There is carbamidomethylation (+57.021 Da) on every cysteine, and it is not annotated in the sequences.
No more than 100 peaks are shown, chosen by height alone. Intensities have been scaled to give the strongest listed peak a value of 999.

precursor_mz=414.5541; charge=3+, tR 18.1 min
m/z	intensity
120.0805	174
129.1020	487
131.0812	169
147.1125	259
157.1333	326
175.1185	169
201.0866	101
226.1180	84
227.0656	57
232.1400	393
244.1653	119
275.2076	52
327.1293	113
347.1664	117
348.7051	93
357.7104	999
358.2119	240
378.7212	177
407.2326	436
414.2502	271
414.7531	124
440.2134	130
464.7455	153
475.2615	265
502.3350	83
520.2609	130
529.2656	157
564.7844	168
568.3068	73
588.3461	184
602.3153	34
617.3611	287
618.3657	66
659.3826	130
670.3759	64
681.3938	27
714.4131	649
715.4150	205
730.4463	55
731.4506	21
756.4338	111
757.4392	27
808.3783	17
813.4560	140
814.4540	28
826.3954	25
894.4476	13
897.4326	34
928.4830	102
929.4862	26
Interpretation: LAEDGPAIKDGR
Estimated confidence: 99%
Alternatives: none in contention
Chemical formula: C52H88N16O19
Theoretical neutral mass: 1240.6412 Da
Mass error: -0.6 ppm
Protein: Membrane-associated guanylate kinase, WW and PDZ domain-containing protein 3 (MAGI3, Q5TCQ9)
Location: 1050-1061
Taxon: Homo sapiens
Peaks accounted for:
a2	157.13
y1	175.12
internal AE	201.09
internal GPA	226.12
y2	232.14
y3	347.17
y7++	378.72
y8++	407.23
y9++	464.75
y4	475.26
y10-H2O++	520.26
y10++	529.27
y11++	564.78
y5	588.35
y6	659.38
y7	756.43
y7 iso1	757.44
y8	813.46
y8 iso1	814.45
y9	928.48
y9 iso1	929.49

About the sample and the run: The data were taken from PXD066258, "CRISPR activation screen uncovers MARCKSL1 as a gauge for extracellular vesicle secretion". Sample from Homo sapiens. Digestion of the proteins employed trypsin. The technique used to fragment the peptides was HCD.